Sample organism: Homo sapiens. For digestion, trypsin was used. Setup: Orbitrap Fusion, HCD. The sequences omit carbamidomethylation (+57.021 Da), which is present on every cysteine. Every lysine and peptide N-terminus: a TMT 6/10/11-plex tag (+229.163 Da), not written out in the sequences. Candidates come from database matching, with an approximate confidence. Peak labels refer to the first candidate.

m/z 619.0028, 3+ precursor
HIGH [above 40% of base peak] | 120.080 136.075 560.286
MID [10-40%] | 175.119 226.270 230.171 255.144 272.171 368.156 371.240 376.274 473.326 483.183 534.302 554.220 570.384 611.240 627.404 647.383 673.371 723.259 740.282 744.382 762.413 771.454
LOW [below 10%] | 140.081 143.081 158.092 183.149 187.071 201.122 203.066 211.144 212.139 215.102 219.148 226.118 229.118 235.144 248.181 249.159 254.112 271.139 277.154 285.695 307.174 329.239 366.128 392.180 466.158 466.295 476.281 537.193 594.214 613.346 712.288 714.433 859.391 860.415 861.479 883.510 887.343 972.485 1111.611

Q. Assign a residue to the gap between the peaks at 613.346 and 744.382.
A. A residue mass of 131.040, that of methionine (M), matches the observed gap of 131.036.

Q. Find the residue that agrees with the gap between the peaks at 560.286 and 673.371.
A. Difference 113.085, in line with leucine or isoleucine (L/I) (residue mass 113.084).

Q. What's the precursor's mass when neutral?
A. Neutral mass = 3 × (m/z − 1.00728) = 1853.987 Da.

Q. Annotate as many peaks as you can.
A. 175.119 -> y1 +R; 476.281 -> y4 +TVT; 613.346 -> y5 +H; 307.174 -> y5^2; 744.382 -> y6 +M; 972.485 -> y8 +LD; 560.286 -> b3 +NTD; 673.371 -> b4 +L; 883.510 -> b6 +PL; 1111.611 -> b8 +LD; 158.092 -> y1-NH3; 230.171 -> whole tag

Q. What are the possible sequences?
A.
- NTDLPLLDMHTVTR (0.99)